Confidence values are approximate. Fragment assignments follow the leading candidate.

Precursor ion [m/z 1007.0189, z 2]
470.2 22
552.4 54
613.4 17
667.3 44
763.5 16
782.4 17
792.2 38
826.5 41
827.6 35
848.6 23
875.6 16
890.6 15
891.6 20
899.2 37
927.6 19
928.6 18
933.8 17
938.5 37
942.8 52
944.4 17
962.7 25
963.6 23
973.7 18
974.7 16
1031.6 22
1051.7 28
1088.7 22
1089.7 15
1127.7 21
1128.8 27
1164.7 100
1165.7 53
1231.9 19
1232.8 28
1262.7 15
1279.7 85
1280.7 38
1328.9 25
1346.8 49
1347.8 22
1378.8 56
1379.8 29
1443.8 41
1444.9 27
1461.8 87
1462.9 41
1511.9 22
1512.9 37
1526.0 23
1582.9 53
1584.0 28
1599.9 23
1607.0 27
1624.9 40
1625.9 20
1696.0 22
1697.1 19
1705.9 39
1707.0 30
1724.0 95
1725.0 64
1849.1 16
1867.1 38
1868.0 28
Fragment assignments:
- b5-H2O, 470.2
- y4, 552.4
- y5, 667.3
- y12^2+, 763.5
- y6, 782.4
- y13^2+, 792.2
- y14^2+, 848.6
- y15^2+, 899.2
- y7, 938.5
- y16^2+, 942.8
- b9, 962.7
- y8, 1051.7
- y9, 1164.7
- y9 isotope, 1165.7
- b11, 1231.9
- y10-NH3, 1262.7
- y10, 1279.7
- y10 isotope, 1280.7
- b12, 1346.8
- b12 isotope, 1347.8
- y11, 1378.8
- y11 isotope, 1379.8
- b13-H2O, 1443.8
- b13-H2O isotope, 1444.9
- b13, 1461.8
- b13 isotope, 1462.9
- y12, 1526.0
- y13, 1582.9
- y13 isotope, 1584.0
- b14, 1624.9
- b14 isotope, 1625.9
- y14, 1696.0
- y14 isotope, 1697.1
- b15-H2O, 1705.9
- b15-H2O isotope, 1707.0
- b15, 1724.0
- b15 isotope, 1725.0
- b16, 1867.1
- b16 isotope, 1868.0
Possible peptides:
1. ESTLGFVDLLRDDYVE(+14.02)K - fairly confident
Calculated mass: 2012.0102 Da
Cleavages seen: 16 of 16
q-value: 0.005
Source protein: Ribulose bisphosphate carboxylase large chain (rbcL, O03042)
Protein positions: 340-356
Precursor neutral mass: 2012.023 Da

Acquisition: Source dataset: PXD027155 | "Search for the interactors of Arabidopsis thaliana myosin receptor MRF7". Organism of origin: Arabidopsis thaliana. Conditions of this sample: strain: Col-0; material: whole seedlings; genotype: overexpression of GFP-ΔMRF7 (lacking DUF593); treatment: GFP-Trap pull-down; time: 2 weeks; medium: half-strength MS agar; extract: GFP-Trap co-immunoprecipitate, in-gel trypsin digest. Protease for the digest: trypsin. The instrument was LTQ Orbitrap Velos, and the fragmentation method was CID. Fragments were measured at unit resolution, so match them within 0.5 m/z.